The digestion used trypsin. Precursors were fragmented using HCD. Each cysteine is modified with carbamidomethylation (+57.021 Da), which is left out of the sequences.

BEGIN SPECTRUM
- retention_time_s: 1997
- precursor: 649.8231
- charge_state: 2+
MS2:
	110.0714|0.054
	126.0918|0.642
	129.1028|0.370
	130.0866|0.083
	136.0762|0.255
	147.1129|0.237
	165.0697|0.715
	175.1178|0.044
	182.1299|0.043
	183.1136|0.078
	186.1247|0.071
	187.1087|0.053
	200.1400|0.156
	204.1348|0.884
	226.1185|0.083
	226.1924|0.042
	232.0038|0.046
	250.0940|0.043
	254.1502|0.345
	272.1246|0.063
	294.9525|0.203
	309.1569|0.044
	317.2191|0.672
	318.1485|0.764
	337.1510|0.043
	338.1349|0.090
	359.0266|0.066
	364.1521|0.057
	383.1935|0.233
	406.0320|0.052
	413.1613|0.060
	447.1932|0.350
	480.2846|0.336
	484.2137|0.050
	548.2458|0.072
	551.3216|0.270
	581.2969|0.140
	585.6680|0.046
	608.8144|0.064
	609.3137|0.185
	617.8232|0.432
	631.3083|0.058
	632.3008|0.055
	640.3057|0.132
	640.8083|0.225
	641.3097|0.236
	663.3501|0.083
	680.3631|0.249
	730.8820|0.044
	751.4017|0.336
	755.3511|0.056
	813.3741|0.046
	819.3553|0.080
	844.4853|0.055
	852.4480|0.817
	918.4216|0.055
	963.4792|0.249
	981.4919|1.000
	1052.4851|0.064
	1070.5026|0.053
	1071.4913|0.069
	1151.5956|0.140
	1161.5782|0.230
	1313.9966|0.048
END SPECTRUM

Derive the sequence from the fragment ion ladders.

For the precursor at m/z 649.8231 in charge state 2+, the neutral mass is 1297.632 Da.

The y ladder begins at 19.018 (water plus a proton) and is read from the C-terminus:
y1 147.1129: +128.0951 = K
y2 204.1348: +57.0219 = G
y3 317.2191: +113.0843 = L/I
y4 480.2846: +163.0655 = Y
y5 551.3216: +71.0370 = A
y6 680.3631: +129.0415 = E
y7 751.4017: +71.0386 = A
y8 852.4480: +101.0463 = T
y9 981.4919: +129.0439 = E
The last y ion falls 317.15 short of MH+, which corresponds to a gap, left open

The b series goes from the N-terminus, and its starting value is a proton (1.007):
b? 318.1485: +317.1412 = a gap, left open
b? 447.1932: +129.0447 = E
b? 548.2458: +101.0526 = T
b? 819.3553: +271.1095 = possibly D + R (order not shown)

What the steps support is <317.1412>ETAEAYLGK; they leave the rest open. Any L could be I.

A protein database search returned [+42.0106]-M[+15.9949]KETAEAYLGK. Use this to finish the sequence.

- [+42.0106]-M[+15.9949]K: calculated 317.141, observed 317.1412
Whole peptide: calculated 1297.622 Da, measured 1297.632.

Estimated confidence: good, 95%
Peak annotations: 129.1028 y(1)-H2O, 130.0866 y(1)-NH3, 136.0762 immonium Y, 147.1129 y(1), 186.1247 y(2)-H2O, 187.1087 y(2)-NH3, 204.1348 y(2), 254.1502 b(2)-CH4SO, 272.1246 internal AEA, 317.2191 y(3), 318.1485 b(2), 364.1521 internal EAY, 383.1935 b(3)-CH4SO, 447.1932 b(3), 480.2846 y(4), 548.2458 b(4), 551.3216 y(5), 617.8232 p-CH4SO 2+, 640.8083 p-H2O 2+, 641.3097 p-NH3 2+, 680.3631 y(6), 751.4017 y(7), 819.3553 b(7), 852.4480 y(8), 918.4216 b(8)-CH4SO, 963.4792 y(9)-H2O, 981.4919 y(9)